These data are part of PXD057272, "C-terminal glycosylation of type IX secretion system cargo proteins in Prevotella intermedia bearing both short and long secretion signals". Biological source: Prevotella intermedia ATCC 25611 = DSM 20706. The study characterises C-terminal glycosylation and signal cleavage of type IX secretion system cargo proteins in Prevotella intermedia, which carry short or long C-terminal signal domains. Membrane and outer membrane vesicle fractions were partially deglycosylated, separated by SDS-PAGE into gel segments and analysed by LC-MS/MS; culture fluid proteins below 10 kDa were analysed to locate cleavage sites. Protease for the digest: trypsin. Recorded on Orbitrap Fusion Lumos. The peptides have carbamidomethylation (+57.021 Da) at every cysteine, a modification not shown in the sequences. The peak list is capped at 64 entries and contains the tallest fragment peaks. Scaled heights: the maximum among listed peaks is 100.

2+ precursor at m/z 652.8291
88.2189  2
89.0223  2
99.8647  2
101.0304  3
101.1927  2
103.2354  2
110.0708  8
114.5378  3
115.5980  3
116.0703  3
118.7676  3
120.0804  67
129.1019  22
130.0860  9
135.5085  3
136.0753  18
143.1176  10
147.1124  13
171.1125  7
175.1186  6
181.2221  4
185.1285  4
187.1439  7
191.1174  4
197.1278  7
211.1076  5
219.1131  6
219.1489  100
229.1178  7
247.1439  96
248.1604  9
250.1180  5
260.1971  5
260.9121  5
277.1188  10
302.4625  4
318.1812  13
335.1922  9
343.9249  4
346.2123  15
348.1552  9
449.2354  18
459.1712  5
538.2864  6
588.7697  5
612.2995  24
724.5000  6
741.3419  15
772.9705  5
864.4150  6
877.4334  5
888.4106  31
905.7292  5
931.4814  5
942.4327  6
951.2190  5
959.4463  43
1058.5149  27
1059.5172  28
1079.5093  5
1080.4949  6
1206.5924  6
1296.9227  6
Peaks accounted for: 147.11 is y1; 248.16 is y2; 335.19 is y3; 449.24 is y4; 612.30 is y5; 741.34 is y6; 888.41 is y7; 959.45 is y8; 1058.51 is y9; 247.14 is b2; 346.21 is b3; 129.10 is y1-18; 130.09 is y1-17; 219.15 is a2; 143.12 is int VA-28; 171.11 is int VA; 191.12 is int AF-28; 219.11 is int AF; 277.12 is int FE; 318.18 is int FVA; 348.16 is int AFE; 120.08 is imm F; 136.08 is imm Y; 1059.52 is y9 13C
Rank 1: VFVAFEYNSTK, 99%
Chemical formula: C62H89N13O18
Error: -0.9 ppm
Explained intensity: 77%
Bond coverage: 9 of 10
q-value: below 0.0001
Residues the ladder does not order: V1-F2